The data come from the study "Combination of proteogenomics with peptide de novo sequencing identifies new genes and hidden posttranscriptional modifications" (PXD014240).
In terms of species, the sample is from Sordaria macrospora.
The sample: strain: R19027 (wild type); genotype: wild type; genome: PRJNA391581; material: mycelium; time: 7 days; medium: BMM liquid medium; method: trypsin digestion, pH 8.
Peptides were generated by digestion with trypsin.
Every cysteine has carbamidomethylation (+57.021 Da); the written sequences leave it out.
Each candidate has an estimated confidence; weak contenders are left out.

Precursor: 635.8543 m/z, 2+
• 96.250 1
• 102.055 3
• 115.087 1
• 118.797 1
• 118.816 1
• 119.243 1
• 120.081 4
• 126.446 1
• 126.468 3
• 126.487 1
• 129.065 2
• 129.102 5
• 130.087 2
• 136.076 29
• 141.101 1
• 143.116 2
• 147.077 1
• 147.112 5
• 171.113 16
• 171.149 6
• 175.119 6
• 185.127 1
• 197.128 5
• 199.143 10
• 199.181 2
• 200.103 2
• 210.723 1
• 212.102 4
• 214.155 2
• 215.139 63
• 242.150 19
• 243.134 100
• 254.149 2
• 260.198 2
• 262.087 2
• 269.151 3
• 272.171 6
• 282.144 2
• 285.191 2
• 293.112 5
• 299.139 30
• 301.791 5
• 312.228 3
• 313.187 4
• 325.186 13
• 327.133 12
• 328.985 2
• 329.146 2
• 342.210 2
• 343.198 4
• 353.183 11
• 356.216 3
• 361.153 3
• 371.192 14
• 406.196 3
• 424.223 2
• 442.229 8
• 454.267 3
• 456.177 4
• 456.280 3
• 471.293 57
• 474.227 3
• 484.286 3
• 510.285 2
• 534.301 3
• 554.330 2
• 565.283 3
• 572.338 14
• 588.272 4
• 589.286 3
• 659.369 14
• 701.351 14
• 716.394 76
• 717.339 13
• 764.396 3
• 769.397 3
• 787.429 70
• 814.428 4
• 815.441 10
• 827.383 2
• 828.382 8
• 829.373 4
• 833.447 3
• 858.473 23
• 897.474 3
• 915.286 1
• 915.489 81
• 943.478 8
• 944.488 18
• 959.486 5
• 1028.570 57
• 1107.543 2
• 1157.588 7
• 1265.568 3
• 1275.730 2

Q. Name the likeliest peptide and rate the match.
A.
1. IELGAAGSTPNLK (prob. 99%)

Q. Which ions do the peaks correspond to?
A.
102.055 → imm(E)
129.065 → internal GA
129.102 → y1-H2O+
130.087 → y1-NH3+
143.116 → internal LG-CO
147.112 → y1+
171.113 → internal LG
200.103 → internal GAA
212.102 → internal PN
215.139 → a2+
242.150 → internal LGA
243.134 → b2+
260.198 → y2+
313.187 → internal LGAA
325.186 → internal PNL
356.216 → b3+
371.192 → internal ELGA
454.267 → y4-NH3+
471.293 → y4+
554.330 → y5-H2O+
572.338 → y5+
659.369 → y6+
716.394 → y7+
787.429 → y8+
858.473 → y9+
897.474 → b10+
915.489 → y10+
1028.570 → y11+

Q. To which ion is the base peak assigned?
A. m/z 243.134, ion b2+, the first 2 residues (IE), charge 1+.

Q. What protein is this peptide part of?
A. Mediator of RNA polymerase II transcription subunit 16 (MED16, A0A8S8ZZ31), residues 998 to 1010.

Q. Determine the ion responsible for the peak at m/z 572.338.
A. The ion at m/z 572.338 is y5+, corresponding to the last 5 residues (TPNLK), charge 1+.